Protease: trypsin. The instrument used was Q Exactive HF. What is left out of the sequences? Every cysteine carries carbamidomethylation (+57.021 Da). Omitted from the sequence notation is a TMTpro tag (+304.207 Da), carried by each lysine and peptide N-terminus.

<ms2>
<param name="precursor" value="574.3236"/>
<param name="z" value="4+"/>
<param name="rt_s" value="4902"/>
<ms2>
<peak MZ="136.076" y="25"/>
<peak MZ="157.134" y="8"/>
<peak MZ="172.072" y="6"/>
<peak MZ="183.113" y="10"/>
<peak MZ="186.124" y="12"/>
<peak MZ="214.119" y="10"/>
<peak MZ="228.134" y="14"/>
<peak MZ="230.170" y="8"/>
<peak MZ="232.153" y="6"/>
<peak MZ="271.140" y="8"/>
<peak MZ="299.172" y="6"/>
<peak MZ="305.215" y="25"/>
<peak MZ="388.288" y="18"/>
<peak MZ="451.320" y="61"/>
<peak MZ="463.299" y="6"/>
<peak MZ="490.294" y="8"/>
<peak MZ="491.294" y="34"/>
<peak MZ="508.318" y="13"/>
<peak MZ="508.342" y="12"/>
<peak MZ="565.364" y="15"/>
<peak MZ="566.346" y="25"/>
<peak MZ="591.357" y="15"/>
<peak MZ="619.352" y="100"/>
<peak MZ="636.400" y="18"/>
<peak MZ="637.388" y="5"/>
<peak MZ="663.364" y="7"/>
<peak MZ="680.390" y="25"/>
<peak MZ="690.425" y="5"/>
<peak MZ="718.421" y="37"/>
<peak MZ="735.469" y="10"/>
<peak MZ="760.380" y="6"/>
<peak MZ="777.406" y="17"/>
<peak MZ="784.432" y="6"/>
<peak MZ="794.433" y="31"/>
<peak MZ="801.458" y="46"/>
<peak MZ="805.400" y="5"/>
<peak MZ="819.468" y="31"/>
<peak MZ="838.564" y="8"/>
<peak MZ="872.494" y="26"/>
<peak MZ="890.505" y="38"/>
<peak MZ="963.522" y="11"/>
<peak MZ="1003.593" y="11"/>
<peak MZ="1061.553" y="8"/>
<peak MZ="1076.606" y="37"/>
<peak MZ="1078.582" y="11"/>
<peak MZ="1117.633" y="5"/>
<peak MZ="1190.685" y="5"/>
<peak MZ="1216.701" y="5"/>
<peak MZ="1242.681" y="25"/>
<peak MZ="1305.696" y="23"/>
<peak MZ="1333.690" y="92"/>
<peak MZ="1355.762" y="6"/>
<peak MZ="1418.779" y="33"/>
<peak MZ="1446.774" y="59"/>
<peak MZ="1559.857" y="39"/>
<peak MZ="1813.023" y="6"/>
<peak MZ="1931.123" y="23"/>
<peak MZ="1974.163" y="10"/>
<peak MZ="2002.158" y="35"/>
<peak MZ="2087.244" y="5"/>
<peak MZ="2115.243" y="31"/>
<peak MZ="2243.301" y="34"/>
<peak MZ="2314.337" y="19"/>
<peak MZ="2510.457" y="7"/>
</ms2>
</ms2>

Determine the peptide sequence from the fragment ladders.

Precursor neutral mass is 2293.265 Da (m/z 574.3236, charge state 4+).

With water plus a proton (19.018) as the starting point, the y ladder from the C-terminus reads:
y1 451.320: +432.302 = K(+304.21)
y2 566.346: +115.026 = D
y3 680.390: +114.044 = N
y4 794.433: +114.043 = N
y? 1078.582: +284.149 = a gap that fits Q + R (order open)
Gap between the last y ion and the whole peptide (MH+): 1215.69 = unidentified residues

b ions read from the N-terminal end; the starting point is a proton (1.007):
b1 491.294: +490.287 = W with the terminal +304.21
b2 619.352: +128.058 = Q
b3 718.421: +99.069 = V
b4 819.468: +101.047 = T
b5 890.505: +71.037 = A
b6 1003.593: +113.088 = L/I
b7 1117.633: +114.040 = N
b8 1216.701: +99.068 = V

Together the steps give WQVTALNV[284.149]NNDK, with each open stretch written as its mass. L is written for L/I.

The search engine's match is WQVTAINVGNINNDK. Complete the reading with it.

284.149 Da is GNI, whose residues add up to 284.148.
The whole peptide comes to 2293.268 Da, against 2293.265 measured.

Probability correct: 0.99
Ions assigned: 619.352 (b2), 451.320 (y1), 801.458 (b4-H2O), 890.505 (b5), 718.421 (b3), 491.294 (b1), 819.468 (b4), 794.433 (y4), 872.494 (b5-H2O), 680.390 (y3), 566.346 (y2), 305.215 (tag ion), 777.406 (y4-NH3), 591.357 (a2), 228.134 (int(QV)), 186.124 (int(NV-CO)), 1003.593 (b6), 1078.582 (y7), 214.119 (int(NV)), 1061.553 (y7-NH3), 271.140 (int(NVG)), 663.364 (y3-NH3), 463.299 (a1), 299.172 (int(AIN)), 172.072 (int(GN)), 690.425 (a3), 1216.701 (b8), 1117.633 (b7)